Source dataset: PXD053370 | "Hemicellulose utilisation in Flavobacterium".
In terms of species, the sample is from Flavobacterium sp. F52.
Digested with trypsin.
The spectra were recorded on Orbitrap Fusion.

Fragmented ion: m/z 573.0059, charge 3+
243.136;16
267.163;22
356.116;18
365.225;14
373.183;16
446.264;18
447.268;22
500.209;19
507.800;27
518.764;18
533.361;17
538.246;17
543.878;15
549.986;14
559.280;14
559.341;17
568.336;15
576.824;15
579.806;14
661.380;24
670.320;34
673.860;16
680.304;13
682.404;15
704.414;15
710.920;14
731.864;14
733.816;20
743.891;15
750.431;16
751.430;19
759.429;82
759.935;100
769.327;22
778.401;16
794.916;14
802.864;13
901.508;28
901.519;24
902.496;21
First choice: AKPVHGIIGADVLLEGK - 99%
Mods: none
Molecular formula: C78H133N21O22
Theoretical neutral mass: 1715.9934 Da
Precursor mass error: +1.4 ppm
Explained intensity: 40%
Cleavages seen: 8 of 16
From protein: Retroviral aspartyl protease (NU08_0843, A0A444W2H5)
Residues: 91-107
Neutral mass: 1715.996 Da
Order not shown by the fragments: A1-K2, G6-I7, G9-V12, L14-K17
Interpreted peaks: 267.163 b5²⁺, 446.264 y4, 507.800 y10²⁺, 559.341 y5, 661.380 y13²⁺, 710.920 y14²⁺, 750.431 y15-H2O²⁺, 759.429 y15²⁺, 759.935 y15²⁺ 13C, 901.508 y9